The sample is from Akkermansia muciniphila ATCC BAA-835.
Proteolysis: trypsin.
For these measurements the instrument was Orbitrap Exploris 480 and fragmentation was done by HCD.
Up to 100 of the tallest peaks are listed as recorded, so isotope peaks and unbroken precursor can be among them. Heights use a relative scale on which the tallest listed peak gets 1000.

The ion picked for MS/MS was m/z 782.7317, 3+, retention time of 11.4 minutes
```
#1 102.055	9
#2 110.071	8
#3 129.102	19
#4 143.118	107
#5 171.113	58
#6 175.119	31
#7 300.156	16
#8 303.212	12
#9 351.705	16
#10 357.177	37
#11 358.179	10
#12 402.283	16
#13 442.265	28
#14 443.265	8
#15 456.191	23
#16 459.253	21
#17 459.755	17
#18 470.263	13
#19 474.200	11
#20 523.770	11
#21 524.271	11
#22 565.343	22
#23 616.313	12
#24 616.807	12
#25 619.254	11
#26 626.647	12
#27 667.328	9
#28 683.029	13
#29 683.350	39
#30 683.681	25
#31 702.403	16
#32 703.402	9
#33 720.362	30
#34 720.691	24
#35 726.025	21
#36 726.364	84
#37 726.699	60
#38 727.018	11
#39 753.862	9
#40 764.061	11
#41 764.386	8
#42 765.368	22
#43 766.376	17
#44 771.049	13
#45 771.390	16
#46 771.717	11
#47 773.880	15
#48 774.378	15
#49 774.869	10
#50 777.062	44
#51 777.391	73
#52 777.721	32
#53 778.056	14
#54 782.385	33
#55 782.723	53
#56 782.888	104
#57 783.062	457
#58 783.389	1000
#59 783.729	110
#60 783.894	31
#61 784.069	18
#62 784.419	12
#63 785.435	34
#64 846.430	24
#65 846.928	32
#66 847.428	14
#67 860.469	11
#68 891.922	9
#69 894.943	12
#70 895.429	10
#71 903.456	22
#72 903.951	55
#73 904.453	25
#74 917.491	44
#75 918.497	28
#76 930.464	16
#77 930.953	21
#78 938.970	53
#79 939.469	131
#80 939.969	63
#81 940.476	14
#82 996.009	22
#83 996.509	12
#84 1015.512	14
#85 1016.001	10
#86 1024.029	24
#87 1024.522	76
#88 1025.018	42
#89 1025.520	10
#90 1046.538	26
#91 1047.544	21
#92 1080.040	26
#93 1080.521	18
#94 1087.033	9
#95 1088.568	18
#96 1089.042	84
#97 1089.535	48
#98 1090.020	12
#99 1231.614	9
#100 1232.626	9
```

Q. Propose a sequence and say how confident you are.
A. GIEGIANKGSSTGQEGGTHYVKR
Chance of being right: 99%
Other contenders: nothing close

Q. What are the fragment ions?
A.
* 175.119 = y1
* 303.212 = y2
* 402.283 = y3
* 565.343 = y4
* 702.403 = y5
* 351.705 = y5 2+
* 860.469 = y7
* 917.491 = y8
* 459.253 = y8 2+
* 1046.538 = y9
* 523.770 = y9 2+
* 1231.614 = y11
* 616.313 = y11 2+
* 753.862 = y14 2+
* 846.430 = y16 2+
* 903.456 = y17 2+
* 938.970 = y18 2+
* 1024.029 = y20 2+
* 726.025 = y21 3+
* 171.113 = b2
* 300.156 = b3
* 357.177 = b4
* 470.263 = b5
* 785.435 = y6-H2O
* 773.880 = y15-NH3 2+
* 894.943 = y17-NH3 2+
* 930.464 = y18-NH3 2+
* 1015.512 = y20-NH3 2+
* 1080.040 = y21-NH3 2+
* 143.118 = a2
* 442.265 = a5
* 777.062 = precursor-NH3 3+
* 102.055 = imm E
* 110.071 = imm H
* 358.179 = b4 13C
* 443.265 = a5 13C
* 459.755 = y8 2+ 13C
* 524.271 = y9 2+ 13C
* 703.402 = y5 13C
* 774.378 = y15-NH3 2+ 13C
* 777.391 = precursor-NH3 3+ 13C
* 777.721 = precursor-NH3 3+ 13C2
* 778.056 = precursor-NH3 3+ 13C3
* 846.928 = y16 2+ 13C
* 847.428 = y16 2+ 13C2
* 918.497 = y8 13C
* 1047.544 = y9 13C
* 1232.626 = y11 13C